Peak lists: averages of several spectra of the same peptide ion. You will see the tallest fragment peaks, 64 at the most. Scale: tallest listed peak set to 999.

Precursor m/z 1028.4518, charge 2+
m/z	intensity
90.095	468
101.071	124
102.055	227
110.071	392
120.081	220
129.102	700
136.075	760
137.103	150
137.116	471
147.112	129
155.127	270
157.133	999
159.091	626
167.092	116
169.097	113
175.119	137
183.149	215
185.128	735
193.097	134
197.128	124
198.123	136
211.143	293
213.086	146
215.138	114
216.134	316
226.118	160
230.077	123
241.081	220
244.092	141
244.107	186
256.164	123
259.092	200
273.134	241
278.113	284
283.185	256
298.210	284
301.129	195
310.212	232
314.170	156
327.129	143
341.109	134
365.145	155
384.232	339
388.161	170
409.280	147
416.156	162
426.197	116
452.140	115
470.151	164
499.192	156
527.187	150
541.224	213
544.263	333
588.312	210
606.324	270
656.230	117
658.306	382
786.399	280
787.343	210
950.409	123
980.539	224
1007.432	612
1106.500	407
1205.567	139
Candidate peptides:
1. AIEEN[+0.9840]GGWVVGYENC[+57.0215]TGAK[+0.9840]: 0.45
2. AIEENGGWVVGYEN[+0.9840]C[+57.0215]TGAK[+0.9840]: 0.10
3. another sequence or form: 0.45
Annotation (top candidate): 102.055 -> imm(E), 136.075 -> imm(Y), 157.133 -> a2, 159.091 -> imm(W), 185.128 -> b2, 230.077 -> internal N[+0.9840]GG, 256.164 -> internal VVG, 301.129 -> internal GGW, 314.170 -> b3, 416.156 -> internal N[+0.9840]GGW, 541.224 -> b5-NH3

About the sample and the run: The origin of the sample is Escherichia coli. Fragmentation technique: HCD.